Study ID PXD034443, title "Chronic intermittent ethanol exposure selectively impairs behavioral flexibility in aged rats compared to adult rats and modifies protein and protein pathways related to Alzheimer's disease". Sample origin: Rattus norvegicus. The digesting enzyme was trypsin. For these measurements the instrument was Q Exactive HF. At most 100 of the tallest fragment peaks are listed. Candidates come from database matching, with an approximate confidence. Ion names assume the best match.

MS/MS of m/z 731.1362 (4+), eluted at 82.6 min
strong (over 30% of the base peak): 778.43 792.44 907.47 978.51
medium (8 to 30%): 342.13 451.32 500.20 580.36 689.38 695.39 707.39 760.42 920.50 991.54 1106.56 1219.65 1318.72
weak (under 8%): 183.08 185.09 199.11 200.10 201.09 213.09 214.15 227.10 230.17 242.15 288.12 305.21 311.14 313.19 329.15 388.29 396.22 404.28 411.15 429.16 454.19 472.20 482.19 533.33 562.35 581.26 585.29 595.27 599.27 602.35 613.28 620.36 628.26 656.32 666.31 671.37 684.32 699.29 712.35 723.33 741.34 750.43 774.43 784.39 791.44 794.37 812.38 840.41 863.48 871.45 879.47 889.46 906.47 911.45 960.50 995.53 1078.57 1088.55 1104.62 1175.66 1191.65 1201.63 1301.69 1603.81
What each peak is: 451.32 y1, 580.36 y2, 695.39 y3, 792.44 y4, 863.48 y5, 920.50 y6, 991.54 y7, 1104.62 y8, 1175.66 y9, 1603.81 y13, 404.28 b1, 533.33 b2, 620.36 b3, 707.39 b4, 778.43 b5, 907.47 b6, 978.51 b7, 1106.56 b8, 1219.65 b9, 1318.72 b10, 562.35 y2-18, 774.43 y4-18, 602.35 b3-18, 689.38 b4-18, 760.42 b5-18, 889.46 b6-18, 960.50 b7-18, 1088.55 b8-18, 1201.63 b9-18, 1301.69 b10-17, 750.43 a5, 879.47 a6, 1078.57 a8, 1191.65 a9, 183.08 int(AE-18), 185.09 int(PD-28), 199.11 int(PE-28), 200.10 int(AQ), 201.09 int(AE), 213.09 int(PD), 214.15 int(QI-28), 227.10 int(PE), 242.15 int(QI), 288.12 int(SAE), 311.14 int(EAQ-18), 313.19 int(AQI), 329.15 int(EAQ), 342.13 int(PED), 429.16 int(PEDS), 500.20 int(PEDSA), 613.28 int(PEDSAL), 305.21 cleaved tag
Match: (+304.21)-VESSAEAQIVPEDSALAGAPDEK(+304.21) (very strong)
Mods: a TMTpro tag on the N-terminus and a TMTpro tag on K23
Calculated monoisotopic mass: 2920.5163 Da
Mass error: -0.2 ppm
Matched intensity: 87%
Protein: Microtubule-associated protein (Map2, A0A8I6GHK9)
Residues: 270-292
Organism: Rattus norvegicus
Neutral mass: 2920.516 Da
Residues the ladder does not order: P11-S14